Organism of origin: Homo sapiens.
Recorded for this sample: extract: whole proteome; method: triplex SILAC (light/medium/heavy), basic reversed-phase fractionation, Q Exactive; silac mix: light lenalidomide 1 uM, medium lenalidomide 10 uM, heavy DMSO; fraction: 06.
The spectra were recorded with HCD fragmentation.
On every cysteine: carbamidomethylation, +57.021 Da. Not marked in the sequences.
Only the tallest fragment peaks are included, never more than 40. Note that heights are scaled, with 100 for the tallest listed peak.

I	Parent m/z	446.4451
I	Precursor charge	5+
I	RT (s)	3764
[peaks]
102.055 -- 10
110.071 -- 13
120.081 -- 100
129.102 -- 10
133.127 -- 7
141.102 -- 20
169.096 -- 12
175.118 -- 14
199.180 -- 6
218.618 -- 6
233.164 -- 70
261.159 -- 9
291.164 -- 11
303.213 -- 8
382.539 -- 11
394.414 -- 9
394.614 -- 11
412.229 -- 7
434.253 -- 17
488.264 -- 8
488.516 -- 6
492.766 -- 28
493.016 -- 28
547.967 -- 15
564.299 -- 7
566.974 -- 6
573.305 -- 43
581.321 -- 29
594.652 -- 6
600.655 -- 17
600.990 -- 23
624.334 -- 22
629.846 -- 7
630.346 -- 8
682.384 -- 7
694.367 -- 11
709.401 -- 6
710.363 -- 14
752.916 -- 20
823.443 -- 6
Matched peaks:
175.118: y1+ +R
303.213: y2+ +K
434.253: y3+ +M
581.321: y4+ +F
291.164: y4++
710.363: y5+ +E
823.443: y6+ +I
412.229: y6++
709.401: y11++
752.916: y12++ +S
547.967: y13+++ +H
566.974: y14+++ +G
600.655: y15+++ +T
624.334: y16+++ +A
394.414: y17^5 +P
261.159: b2+ +FI
564.299: y4-NH3+
233.164: a2+
141.102: internal-PA-CO
169.096: internal-PA
102.055: immonium E
110.071: immonium H
120.081: immonium F
394.614: y17^5 13C
600.990: y15+++ 13C
Best candidate: FIPATGHSLRPLDIEFMKR
Confidence: very strong, 99%
Close rivals: nothing close
Modified residues: none
Chemical formula: C102H162N28O26S
Monoisotopic mass: 2227.1936 Da
Precursor mass error: -2.0 ppm
Matched intensity: 71%
Protein match: Septin-9 (SEPTIN9, Q9UHD8)
Location: 414-432